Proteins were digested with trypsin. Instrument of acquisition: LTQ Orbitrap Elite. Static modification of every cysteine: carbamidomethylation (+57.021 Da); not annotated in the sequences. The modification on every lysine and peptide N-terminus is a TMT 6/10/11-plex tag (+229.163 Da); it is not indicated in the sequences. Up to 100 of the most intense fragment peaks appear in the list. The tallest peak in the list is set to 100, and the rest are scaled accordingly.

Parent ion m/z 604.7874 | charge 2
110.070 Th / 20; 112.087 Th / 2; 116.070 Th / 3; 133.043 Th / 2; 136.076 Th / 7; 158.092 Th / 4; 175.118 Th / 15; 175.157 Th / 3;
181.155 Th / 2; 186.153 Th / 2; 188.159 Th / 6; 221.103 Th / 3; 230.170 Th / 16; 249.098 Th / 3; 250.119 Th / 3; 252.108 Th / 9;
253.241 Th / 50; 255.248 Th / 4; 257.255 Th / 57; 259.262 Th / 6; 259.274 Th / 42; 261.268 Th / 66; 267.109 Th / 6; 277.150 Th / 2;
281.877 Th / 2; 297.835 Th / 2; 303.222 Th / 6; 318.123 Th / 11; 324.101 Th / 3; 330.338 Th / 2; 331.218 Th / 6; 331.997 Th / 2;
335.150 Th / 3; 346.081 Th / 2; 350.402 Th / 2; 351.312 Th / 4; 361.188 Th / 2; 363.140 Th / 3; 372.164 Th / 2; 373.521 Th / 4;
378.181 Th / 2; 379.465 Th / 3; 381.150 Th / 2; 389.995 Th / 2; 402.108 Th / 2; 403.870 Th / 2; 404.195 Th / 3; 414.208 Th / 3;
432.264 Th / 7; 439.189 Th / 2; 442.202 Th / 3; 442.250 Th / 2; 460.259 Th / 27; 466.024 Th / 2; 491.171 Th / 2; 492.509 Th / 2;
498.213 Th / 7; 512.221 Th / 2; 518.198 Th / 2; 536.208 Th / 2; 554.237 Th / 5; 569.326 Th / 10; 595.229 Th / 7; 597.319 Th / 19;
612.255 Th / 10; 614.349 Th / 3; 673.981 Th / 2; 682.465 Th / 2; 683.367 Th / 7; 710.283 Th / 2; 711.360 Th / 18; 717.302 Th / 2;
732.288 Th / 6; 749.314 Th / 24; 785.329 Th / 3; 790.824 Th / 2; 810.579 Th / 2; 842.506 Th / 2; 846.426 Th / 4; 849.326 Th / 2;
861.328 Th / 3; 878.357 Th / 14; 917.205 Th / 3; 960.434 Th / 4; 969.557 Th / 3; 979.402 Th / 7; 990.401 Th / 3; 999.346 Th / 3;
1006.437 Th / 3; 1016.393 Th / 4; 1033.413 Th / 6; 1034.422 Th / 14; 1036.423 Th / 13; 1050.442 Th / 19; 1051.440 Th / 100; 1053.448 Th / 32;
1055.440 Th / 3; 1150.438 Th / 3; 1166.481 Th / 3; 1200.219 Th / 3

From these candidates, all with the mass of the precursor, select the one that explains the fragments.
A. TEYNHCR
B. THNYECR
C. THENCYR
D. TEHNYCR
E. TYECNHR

Answer: D
Ion types: b and y; matched: 6 for A, 4 for B, 7 for C, 10 for D and 3 for E.

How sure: 99%
Ions assigned: 175.118 = y(1) | 335.150 = y(2) | 498.213 = y(3) | 612.255 = y(4) | 749.314 = y(5) | 878.357 = y(6) | 331.218 = b(1) | 460.259 = b(2) | 597.319 = b(3) | 711.360 = b(4) | 158.092 = y(1)-NH3 | 318.123 = y(2)-NH3 | 595.229 = y(4)-NH3 | 732.288 = y(5)-NH3 | 861.328 = y(6)-NH3 | 442.250 = b(2)-H2O | 303.222 = a(1) | 432.264 = a(2) | 569.326 = a(3) | 683.367 = a(4) | 363.140 = internal-EHN-H2O | 381.150 = internal-EHN | 110.070 = imm H | 112.087 = imm R-NH3 | 133.043 = imm C(cam) | 136.076 = imm Y | 230.170 = tag ion